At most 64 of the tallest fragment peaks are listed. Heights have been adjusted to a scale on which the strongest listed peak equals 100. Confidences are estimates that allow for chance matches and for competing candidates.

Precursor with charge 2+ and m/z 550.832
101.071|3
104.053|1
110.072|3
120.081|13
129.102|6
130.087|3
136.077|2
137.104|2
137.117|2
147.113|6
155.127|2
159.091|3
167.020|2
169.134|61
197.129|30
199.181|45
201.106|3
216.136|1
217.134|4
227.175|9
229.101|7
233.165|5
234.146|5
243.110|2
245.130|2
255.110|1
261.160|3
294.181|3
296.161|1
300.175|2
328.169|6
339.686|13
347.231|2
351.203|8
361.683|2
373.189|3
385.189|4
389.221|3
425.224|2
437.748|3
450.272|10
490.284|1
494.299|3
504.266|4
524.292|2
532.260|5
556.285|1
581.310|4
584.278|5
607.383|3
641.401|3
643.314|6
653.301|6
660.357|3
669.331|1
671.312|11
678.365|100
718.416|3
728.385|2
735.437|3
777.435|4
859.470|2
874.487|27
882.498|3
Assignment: LIPVPMVGFK
How sure: confident
Chemical formula: C54H89N11O11S
Monoisotopic mass: 1099.6464 Da
Share of listed intensity explained: 77%
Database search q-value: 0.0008
Peak annotations: imm. M 104.05; imm. F 120.08; y1-18 129.10; y1-17 130.09; y1 147.11; internal PV-28 169.13; internal PV 197.13; a2 199.18; internal PM-28 201.11; b2 227.18; internal PM 229.10; y2 294.18; internal VPM 328.17; y6^2 339.69; y3 351.20; internal PMVG 385.19; y7^2 389.22; internal PVPM 425.22; y8^2 437.75; y4 450.27; internal PVPMV 524.29; internal PMVGF 532.26; y5 581.31; y6 678.37; y7 777.44; y8 874.49

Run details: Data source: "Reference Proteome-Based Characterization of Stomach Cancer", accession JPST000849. Species: Homo sapiens. Experimental condition: strain: SNU-1; material: cells; health: stomach cancer; fraction: fraction 7. The peptides result from digestion with trypsin. The instrument was Q Exactive, and the fragmentation method was HCD.